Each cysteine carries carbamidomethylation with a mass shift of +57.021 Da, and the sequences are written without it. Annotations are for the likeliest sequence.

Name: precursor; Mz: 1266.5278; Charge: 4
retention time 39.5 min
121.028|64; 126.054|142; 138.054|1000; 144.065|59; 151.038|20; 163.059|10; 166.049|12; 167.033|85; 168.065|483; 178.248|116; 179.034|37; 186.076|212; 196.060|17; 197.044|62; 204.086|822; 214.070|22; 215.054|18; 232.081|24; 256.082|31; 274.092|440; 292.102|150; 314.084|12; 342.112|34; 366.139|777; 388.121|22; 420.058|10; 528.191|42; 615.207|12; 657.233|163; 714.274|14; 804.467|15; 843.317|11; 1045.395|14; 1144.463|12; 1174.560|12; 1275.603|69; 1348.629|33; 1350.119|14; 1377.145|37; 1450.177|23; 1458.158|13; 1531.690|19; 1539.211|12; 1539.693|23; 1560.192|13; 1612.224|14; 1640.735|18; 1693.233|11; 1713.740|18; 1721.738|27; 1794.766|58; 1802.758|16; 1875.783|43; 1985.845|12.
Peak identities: y2 +CY at 342.11; y5 +DGT at 615.21; y6 +V at 714.27; y7 +E at 843.32; y9 +MA at 1045.40; y10 +V at 1144.46; b8 at 804.47; HexNAc fragment oxonium at 138.05; HexNAc fragment oxonium at 144.07; HexNAc-2H2O oxonium at 168.07; HexNAc-H2O oxonium at 186.08; HexNAc oxonium at 204.09; NeuAc-H2O oxonium at 274.09; NeuAc oxonium at 292.10; HexHexNAc oxonium at 366.14; Hex2HexNAc oxonium at 528.19; HexHexNAcNeuAc oxonium at 657.23; Y1²⁺ at 1275.60; Y1+Fuc²⁺ at 1348.63; Y2²⁺ at 1377.15; Y2+Fuc²⁺ at 1450.18; Y4²⁺ at 1539.21
Ranked matches: {"LAGKPTHVN(HexNAc5Hex6Fuc1NeuAc2)VSVVMAEVDGTCY": "very likely"}
Elemental formula: C205H332N34O108S2
Calculated mass: 5062.0974 Da
Bonds covered: 7 of 21
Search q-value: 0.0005
From protein: Isoform 1 of Immunoglobulin heavy constant alpha 1 (IGHA1, P01876-1)
Position in protein: 332-353

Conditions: Sample species: Homo sapiens. The sample: material: blood plasma, purified IgG; clinical group: prostate carcinoma; extract: HILIC N-glycopeptide enrichment. Digest: trypsin. Run on Orbitrap Fusion Lumos, fragmented with HCD.